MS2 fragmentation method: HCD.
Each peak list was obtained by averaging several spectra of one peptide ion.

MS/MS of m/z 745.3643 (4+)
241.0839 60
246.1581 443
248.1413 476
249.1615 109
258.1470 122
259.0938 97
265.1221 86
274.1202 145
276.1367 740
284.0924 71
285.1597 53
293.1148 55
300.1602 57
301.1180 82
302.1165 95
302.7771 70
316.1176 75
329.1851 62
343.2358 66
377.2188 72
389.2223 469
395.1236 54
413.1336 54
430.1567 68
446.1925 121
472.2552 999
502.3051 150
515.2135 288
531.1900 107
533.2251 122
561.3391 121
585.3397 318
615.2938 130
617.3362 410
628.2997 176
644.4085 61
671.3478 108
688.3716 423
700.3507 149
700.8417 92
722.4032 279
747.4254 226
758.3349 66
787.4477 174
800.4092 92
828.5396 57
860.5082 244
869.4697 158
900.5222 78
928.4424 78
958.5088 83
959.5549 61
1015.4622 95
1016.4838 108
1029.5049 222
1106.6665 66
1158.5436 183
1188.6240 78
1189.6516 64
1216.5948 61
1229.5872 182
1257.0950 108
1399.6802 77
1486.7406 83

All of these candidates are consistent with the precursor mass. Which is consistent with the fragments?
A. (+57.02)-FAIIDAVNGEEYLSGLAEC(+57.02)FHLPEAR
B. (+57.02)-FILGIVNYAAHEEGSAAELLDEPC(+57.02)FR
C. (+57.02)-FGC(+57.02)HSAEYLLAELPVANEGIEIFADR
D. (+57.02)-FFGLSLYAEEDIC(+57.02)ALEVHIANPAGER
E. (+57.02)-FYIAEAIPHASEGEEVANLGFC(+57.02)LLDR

A, sequence (+57.02)-FAIIDAVNGEEYLSGLAEC(+57.02)FHLPEAR. Count the b and y ions that match: 21 for A, 0 for B, 0 for C, 1 for D and 0 for E.

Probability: 99%
Ions assigned: 241.08 is internal-EE-H2O, 246.16 is y2, 248.14 is a2, 258.15 is internal-LSG, 259.09 is internal-EE, 265.12 is internal-EY-CO, 276.14 is b2, 285.16 is internal-AVN, 293.11 is internal-EY, 300.16 is internal-IDA, 301.12 is internal-NGE, 316.12 is internal-GEE, 329.19 is internal-SGLA, 389.22 is b3, 430.16 is internal-NGEE, 472.26 is y4, 502.31 is b4, 585.34 is y5, 615.29 is y10++, 617.34 is b5, 688.37 is b6, 700.35 is y12++, 700.84 is y12++ iso1, 722.40 is y6, 787.45 is b7, 800.41 is y14++, 869.47 is y7, 958.51 is b9, 1029.50 is y8, 1158.54 is y9, 1216.59 is b11, 1229.59 is y10, 1399.68 is y12, 1486.74 is y13